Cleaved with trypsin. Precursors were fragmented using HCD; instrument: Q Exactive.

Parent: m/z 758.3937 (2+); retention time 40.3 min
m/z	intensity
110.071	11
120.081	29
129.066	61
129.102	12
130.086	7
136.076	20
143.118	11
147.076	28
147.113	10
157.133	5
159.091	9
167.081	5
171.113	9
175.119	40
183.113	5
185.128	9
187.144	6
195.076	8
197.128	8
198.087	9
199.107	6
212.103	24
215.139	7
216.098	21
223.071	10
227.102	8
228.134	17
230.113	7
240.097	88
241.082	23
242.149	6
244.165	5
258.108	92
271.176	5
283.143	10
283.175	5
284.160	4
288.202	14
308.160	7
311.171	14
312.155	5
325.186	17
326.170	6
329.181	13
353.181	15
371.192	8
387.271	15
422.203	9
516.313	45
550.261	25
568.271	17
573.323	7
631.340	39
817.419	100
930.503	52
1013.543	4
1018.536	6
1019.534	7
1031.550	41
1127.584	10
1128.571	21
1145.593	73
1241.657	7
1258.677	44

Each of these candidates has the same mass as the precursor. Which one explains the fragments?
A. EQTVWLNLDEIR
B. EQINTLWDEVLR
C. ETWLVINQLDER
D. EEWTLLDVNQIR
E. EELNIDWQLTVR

B, that is, EQINTLWDEVLR. Matched b and y ions per candidate: 4 for A, 12 for B, 1 for C, 2 for D and 1 for E.

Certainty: 0.99
Peak labels: {"817.419": "y6", "258.108": "b2", "240.097": "b2-H2O", "1145.593": "y9", "930.503": "y7", "516.313": "y4", "1258.677": "y10", "1031.550": "y8", "175.119": "y1", "631.340": "y5", "241.082": "b2-NH3", "1128.571": "y9-NH3", "216.098": "internal-NT", "228.134": "internal-IN", "568.271": "b5-H2O", "353.181": "b3-H2O", "387.271": "y3", "288.202": "y2", "311.171": "internal-INT-H2O", "329.181": "internal-INT", "1127.584": "y9-H2O", "159.091": "imm W", "198.087": "internal-NT-H2O", "197.128": "internal-TL-H2O", "371.192": "b3", "215.139": "internal-TL", "1241.657": "y10-NH3", "230.113": "a2", "187.144": "internal-TL-CO", "242.149": "internal-QI", "271.176": "y2-NH3", "1013.543": "y8-H2O"}